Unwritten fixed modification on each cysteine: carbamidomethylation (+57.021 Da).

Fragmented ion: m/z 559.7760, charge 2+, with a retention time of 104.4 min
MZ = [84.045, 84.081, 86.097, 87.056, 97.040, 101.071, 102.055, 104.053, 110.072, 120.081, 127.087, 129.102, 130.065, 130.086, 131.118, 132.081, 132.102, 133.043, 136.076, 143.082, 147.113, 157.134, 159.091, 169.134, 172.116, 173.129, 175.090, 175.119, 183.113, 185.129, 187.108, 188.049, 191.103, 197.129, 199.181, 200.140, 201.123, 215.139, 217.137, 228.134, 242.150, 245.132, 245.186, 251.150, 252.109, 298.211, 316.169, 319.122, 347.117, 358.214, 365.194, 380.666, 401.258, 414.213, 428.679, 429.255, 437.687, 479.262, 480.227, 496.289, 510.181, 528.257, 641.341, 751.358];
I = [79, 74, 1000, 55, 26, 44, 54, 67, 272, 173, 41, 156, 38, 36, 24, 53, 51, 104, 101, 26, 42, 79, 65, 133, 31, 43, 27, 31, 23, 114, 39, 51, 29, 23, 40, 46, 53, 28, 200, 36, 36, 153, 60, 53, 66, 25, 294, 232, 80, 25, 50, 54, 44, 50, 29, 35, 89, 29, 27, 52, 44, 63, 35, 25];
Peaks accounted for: 132.102 y1, 245.186 y2, 496.289 y4, 347.117 b2, 510.181 b3, 380.666 b5(2+), 437.687 b6(2+), 479.262 y4-NH3, 428.679 b6-H2O(2+), 133.043 a1, 319.122 a2, 200.140 int(NL-CO), 228.134 int(NL), 251.150 int(IH), 252.109 int(HN), 365.194 int(IHN), 414.213 int(YIH), 528.257 int(YIHN), 86.097 immonium L/I, 87.056 immonium N, 110.072 immonium H, 136.076 immonium Y, 159.091 immonium W
Possible identities:
1. CWYIHNLL (70%)
Precursor neutral mass: 1117.537 Da

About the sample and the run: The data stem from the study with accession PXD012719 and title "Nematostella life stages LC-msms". The sample material stems from Nematostella vectensis. Protein digestion was performed with trypsin. Acquired on Q Exactive with HCD.